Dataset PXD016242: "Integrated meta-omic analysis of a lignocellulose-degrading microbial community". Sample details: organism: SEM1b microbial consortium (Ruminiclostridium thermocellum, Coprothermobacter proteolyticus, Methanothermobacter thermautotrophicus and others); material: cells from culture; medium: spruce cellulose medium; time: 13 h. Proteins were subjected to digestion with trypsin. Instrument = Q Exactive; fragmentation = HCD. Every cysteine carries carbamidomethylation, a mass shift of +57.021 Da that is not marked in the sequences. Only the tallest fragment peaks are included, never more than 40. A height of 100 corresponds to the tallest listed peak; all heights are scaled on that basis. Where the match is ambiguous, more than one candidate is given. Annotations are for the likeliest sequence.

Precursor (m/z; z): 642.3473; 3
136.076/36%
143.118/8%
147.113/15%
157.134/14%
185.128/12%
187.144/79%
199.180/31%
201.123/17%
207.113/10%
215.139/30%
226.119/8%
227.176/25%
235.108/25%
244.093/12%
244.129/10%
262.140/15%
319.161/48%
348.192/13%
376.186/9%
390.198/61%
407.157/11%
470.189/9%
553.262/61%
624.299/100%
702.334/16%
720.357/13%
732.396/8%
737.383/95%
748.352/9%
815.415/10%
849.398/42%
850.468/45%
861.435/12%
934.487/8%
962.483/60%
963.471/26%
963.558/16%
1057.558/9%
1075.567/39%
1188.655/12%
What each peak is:
147.113 → y1
262.140 → y2
319.161 → y3
390.198 → y4
553.262 → y5
624.299 → y6
737.383 → y7
850.468 → y8
963.558 → y9
215.139 → b2
702.334 → b6
849.398 → b7
962.483 → b8
1075.567 → b9
1188.655 → b10
244.129 → y2-18
720.357 → y7-17
1057.558 → b9-18
187.144 → a2
934.487 → a8
157.134 → LA-28 internal
185.128 → LA internal
199.180 → IL-28 internal
207.113 → AY-28 internal
227.176 → IL internal
235.108 → AY internal
244.093 → AGD internal
348.192 → LAY internal
376.186 → DFI internal
407.157 → YAGD internal
136.076 → imm Y
Call: TLEDKDFILLLAYAGDK
How sure: 75%
Measured neutral mass: 1924.020 Da